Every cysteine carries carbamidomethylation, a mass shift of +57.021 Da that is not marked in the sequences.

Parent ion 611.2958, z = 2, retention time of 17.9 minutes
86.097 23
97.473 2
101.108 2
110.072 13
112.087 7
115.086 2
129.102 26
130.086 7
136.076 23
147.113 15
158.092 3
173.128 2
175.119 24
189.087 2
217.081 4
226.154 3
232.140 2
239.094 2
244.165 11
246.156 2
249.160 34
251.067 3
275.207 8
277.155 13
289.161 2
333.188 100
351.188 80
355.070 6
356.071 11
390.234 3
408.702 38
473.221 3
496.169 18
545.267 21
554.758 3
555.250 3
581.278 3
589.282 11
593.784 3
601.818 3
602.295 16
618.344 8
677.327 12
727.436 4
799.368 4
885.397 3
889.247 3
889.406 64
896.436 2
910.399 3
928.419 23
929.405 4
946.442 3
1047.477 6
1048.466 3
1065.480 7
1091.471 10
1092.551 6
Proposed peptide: LYEDRPDTGR [very high]
Formula: C51H80N16O19 | Monoisotopic mass: 1220.5786 Da | Precursor error: -1.2 ppm | Observed mass: 1220.577 Da | Residues whose order the peaks leave open: P6-D7
Peak labels: 86.097 -> immonium L/I, 112.087 -> immonium R-NH3, 136.076 -> immonium Y, 158.092 -> y1-NH3, 175.119 -> y1, 189.087 -> internal DT-CO, 217.081 -> internal DT, 232.140 -> y2, 249.160 -> a2, 277.155 -> b2, 333.188 -> y3, 351.188 -> y6^2, 408.702 -> y7^2, 473.221 -> y8^2, 545.267 -> y5, 554.758 -> y9^2, 602.295 -> prec-H2O^2, 677.327 -> b5, 799.368 -> y7-NH3, 889.406 -> b7, 928.419 -> y8-NH3, 1047.477 -> b9, 1091.471 -> y9-NH3

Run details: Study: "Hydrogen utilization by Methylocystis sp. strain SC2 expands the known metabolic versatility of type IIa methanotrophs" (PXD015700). The sample comes from Methylocystis hydrogenophila. Sample conditions: strain: SC2; material: cells. Enzymatic digestion was performed using trypsin. The spectra were recorded on Q Exactive.